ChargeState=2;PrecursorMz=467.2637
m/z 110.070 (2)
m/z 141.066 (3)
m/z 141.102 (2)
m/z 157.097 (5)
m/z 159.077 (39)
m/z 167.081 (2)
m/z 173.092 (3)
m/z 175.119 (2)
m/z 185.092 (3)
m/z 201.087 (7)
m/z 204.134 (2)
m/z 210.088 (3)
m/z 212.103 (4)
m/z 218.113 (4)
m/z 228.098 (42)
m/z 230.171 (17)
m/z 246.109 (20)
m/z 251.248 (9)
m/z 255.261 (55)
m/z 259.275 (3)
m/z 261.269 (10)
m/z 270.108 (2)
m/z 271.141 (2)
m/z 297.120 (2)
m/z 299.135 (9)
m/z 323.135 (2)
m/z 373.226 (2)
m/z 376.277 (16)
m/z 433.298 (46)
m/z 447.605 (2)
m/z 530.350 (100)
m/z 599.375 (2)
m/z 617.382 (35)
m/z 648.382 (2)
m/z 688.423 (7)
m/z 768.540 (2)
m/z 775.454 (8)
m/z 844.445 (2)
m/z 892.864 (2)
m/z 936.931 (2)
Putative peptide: SASASPGK[+229.1629] [0.99]
Molecular formula: C36[13C]4H69N10[15N]O14 | Calculated monoisotopic mass: 932.5130 Da | Bond coverage: 6 of 7 | Observed mass: 932.513 Da
Fragment ions: 530.35 y(3), 433.30 y(2), 228.10 b(3)-H2O, 159.08 b(2), 617.38 y(4), 246.11 b(3), 230.17 intact tag, 376.28 y(1), 299.14 b(4)-H2O, 775.45 y(6), 688.42 y(5), 157.10 internal-SP-CO, 218.11 a(3), 185.09 internal-SP, 141.07 b(2)-H2O, 599.38 y(4)-H2O, 167.08 internal-SP-H2O

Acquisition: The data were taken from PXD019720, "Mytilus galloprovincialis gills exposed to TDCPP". The material is from Mytilus galloprovincialis. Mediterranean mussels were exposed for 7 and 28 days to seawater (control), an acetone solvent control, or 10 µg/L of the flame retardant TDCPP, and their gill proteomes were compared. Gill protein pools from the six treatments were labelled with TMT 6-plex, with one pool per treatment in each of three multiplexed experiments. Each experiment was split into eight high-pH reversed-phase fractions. Recorded for this sample: run type: fraction series; material: gills; mixed conditions: control, solvent control (acetone) and TDCPP 10 µg/L at 7 and 28 days; extract: high pH reversed-phase peptide fraction; fraction: fraction 2. Peptides were produced with trypsin as the protease. Spectrometer: LTQ Orbitrap Elite.